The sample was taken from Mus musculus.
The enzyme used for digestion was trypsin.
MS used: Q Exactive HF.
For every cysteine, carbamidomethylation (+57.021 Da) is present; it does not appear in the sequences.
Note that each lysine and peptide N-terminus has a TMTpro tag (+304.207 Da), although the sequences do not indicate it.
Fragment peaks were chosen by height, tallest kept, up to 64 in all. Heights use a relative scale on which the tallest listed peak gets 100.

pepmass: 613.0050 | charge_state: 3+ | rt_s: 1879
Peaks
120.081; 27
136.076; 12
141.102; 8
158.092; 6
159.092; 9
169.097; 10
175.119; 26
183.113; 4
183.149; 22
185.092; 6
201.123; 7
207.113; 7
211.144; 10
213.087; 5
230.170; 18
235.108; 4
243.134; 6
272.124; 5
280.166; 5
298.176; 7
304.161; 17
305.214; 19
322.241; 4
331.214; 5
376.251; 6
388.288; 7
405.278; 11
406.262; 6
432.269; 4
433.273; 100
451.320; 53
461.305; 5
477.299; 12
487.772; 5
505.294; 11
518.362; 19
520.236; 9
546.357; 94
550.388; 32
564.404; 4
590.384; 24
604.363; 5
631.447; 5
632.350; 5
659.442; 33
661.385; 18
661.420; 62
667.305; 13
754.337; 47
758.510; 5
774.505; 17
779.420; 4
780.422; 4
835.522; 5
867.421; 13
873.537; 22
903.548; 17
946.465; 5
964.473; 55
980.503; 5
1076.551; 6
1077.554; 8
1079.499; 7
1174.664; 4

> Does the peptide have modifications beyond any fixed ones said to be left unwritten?
The answer is no.

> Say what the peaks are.
433.273 (b1); 546.357 (b2); 964.473 (y8); 754.337 (y6); 659.442 (b3); 120.081 (immonium F); 175.119 (y1); 183.149 (internal PL-CO); 873.537 (b5); 518.362 (a2); 305.214 (tag ion); 304.161 (y2); 867.421 (y7); 667.305 (y5); 405.278 (a1); 211.144 (internal PL); 520.236 (y4); 201.123 (internal LS); 207.113 (internal SF-CO); 1079.499 (y9); 298.176 (internal PLS); 158.092 (y1-NH3); 185.092 (internal DP-CO); 946.465 (y8-H2O); 758.510 (b4); 631.447 (a3); 213.087 (internal DP); 280.166 (internal PLS-H2O); 183.113 (internal LS-H2O); 235.108 (internal SF)

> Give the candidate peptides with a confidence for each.
QIIVDPLSFSEER, 99%

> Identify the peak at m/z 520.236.
Ion: y4. m/z: 520.236. Corresponds to the last 4 residues (SEER), charge 1+.

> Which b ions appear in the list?
b1, b2, b3, b4 and b5.